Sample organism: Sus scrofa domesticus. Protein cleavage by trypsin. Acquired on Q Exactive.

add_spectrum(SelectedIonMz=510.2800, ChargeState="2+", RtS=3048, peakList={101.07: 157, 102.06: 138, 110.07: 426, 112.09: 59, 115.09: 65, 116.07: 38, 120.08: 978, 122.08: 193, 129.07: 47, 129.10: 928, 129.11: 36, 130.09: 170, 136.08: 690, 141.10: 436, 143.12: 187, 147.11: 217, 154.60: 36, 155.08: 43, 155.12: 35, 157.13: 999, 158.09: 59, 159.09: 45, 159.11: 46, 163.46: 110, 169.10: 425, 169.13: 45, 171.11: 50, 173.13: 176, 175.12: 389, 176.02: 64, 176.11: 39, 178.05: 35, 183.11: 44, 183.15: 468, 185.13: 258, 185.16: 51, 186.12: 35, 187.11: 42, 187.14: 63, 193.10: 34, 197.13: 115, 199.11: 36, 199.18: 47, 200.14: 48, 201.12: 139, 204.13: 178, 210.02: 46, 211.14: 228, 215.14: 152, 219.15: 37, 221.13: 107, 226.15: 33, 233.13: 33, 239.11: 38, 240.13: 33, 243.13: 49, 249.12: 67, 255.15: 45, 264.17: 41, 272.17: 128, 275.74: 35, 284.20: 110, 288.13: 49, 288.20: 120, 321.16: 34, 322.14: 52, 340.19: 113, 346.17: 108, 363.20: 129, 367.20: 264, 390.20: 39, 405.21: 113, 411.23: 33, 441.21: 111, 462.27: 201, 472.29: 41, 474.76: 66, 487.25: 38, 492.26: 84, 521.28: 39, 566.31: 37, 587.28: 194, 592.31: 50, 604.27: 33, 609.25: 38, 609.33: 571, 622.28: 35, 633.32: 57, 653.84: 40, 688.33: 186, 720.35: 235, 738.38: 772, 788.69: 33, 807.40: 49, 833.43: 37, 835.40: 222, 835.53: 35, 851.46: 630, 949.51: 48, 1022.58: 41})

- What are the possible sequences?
  APLEFVTSR
Match confidence: 0.99

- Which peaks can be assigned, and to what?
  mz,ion
102.06,Imm-E
112.09,Imm-R-NH3
120.08,Imm-F
129.11,Imm-R
141.10,a2
158.09,y1-NH3
169.10,b2
175.12,y1
264.17,b3-H2O
340.19,int. PLE
346.17,y3-NH3
363.20,y3
390.20,int. LEF
411.23,b4
462.27,y4
474.76,y8^2
487.25,int. PLEF
592.31,y5-NH3
609.33,y5
738.38,y6
851.46,y7
Likely interfering peptide: AIFTGYYGK (2+, m/z 510.26): y1 147.11, b2 185.13, y2 204.13, y3 367.20, y5 587.28, y6 688.33, y7 835.40